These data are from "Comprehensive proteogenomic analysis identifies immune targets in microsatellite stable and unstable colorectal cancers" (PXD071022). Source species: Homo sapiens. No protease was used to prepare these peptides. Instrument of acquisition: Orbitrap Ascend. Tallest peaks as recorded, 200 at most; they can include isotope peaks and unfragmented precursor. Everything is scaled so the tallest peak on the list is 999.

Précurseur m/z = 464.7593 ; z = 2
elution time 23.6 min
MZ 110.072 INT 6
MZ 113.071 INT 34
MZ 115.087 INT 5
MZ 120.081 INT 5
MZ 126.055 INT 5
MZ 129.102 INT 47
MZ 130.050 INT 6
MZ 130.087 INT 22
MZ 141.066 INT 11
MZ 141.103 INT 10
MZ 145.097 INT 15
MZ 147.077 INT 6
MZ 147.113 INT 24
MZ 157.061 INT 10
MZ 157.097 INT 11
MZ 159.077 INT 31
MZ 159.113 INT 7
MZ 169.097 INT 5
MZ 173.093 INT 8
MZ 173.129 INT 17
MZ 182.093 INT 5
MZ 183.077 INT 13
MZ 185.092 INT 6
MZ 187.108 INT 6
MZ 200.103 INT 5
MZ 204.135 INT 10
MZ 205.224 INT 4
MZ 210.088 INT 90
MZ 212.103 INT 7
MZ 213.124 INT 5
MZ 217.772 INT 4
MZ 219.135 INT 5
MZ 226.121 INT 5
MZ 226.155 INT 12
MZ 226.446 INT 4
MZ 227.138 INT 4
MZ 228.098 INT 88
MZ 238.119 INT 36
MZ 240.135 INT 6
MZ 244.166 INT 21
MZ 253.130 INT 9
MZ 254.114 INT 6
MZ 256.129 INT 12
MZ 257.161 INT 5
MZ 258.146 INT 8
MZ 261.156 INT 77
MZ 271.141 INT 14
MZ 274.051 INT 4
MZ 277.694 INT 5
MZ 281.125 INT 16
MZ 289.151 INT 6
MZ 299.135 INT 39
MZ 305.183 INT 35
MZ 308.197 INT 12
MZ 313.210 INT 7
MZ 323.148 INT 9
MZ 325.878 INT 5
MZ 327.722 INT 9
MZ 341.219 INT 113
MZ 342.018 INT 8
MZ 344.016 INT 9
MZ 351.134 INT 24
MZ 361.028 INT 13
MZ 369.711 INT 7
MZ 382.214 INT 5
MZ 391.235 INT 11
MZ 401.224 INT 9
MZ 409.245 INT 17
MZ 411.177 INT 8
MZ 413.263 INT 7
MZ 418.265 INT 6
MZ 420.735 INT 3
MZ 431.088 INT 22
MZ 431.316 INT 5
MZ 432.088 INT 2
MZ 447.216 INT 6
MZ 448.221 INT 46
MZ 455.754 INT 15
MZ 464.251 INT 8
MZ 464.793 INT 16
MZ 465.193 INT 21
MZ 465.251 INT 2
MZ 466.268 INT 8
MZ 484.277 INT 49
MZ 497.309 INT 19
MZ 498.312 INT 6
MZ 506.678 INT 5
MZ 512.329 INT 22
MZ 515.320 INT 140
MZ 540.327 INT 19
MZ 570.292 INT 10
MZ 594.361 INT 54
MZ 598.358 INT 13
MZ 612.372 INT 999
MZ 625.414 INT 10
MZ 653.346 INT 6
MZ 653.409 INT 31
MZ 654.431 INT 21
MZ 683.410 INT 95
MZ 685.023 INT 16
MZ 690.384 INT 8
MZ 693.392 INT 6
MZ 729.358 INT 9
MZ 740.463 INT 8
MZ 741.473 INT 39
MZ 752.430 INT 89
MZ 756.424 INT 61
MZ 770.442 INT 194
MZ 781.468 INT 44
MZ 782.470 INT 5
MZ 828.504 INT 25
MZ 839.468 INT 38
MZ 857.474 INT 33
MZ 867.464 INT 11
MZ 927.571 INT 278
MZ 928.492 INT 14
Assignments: 147.113 y1 +K, 204.135 y2 +G, 305.183 y3 +T, 418.265 y4 +L, 515.320 y5 +P, 612.372 y6 +P, 683.410 y7 +A, 770.442 y8 +S, 857.474 y9 +S, 159.077 b2 +AS, 129.102 y1-H2O, 130.087 y1-NH3, 187.108 y2-NH3, 497.309 y5-H2O, 594.361 y6-H2O, 752.430 y8-H2O, 839.468 y9-H2O, 141.066 b2-H2O, 228.098 b3-H2O, 299.135 b4-H2O, 455.754 prec-H2O^2, 141.103 int AP-CO, 169.097 int AP, 238.119 int SAP-H2O, 256.129 int SAP, 308.197 int PPL, 409.245 int PPLT, 466.268 int PPLTG, 498.312 y5-H2O+i
Putative IDs:
1. ASSAPPLTGK, probability 99%
Modified residues: none | Calculated monoisotopic mass: 927.5025 Da | Precursor error: +1.6 ppm | Share of listed intensity explained: 57% | Backbone bonds with an ion: 9 of 9 | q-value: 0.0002 | Organism: Homo sapiens | Observed mass: 927.504 Da